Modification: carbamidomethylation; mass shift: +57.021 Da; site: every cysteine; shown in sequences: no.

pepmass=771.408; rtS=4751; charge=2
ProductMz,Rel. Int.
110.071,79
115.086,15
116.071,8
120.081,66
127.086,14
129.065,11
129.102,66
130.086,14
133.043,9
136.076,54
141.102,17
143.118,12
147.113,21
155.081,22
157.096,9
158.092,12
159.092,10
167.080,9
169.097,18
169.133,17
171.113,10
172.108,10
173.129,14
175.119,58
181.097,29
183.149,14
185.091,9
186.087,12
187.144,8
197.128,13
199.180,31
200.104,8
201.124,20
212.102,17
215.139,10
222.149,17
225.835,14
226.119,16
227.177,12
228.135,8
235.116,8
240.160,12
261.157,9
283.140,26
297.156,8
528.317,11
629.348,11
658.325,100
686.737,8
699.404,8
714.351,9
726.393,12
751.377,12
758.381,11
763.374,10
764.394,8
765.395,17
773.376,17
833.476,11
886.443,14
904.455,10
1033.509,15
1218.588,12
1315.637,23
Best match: LIPGQFQEYYKR
Estimated confidence: 99%
Elemental formula: C73H108N18O19; Theoretical neutral mass: 1540.8038 Da; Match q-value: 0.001; Species: Homo sapiens; Neutral mass: 1540.801 Da; Cleavage: one end was not made by the enzyme
Labelled peaks: y1+ +R (175.119); y4+ +YYK (629.348); y5+ +E (758.381); y6+ +Q (886.443); y7+ +F (1033.509); y9+ +GQ (1218.588); y10+ +P (1315.637); y10++ (658.325); b2+ +LI (227.177); y1-NH3+ (158.092); a2+ (199.180); internal-PGQ (283.140); immonium F (120.081); immonium Y (136.076)

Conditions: Organism of origin: Homo sapiens. The enzyme used for digestion was trypsin. Recorded with HCD fragmentation (instrument: Q Exactive).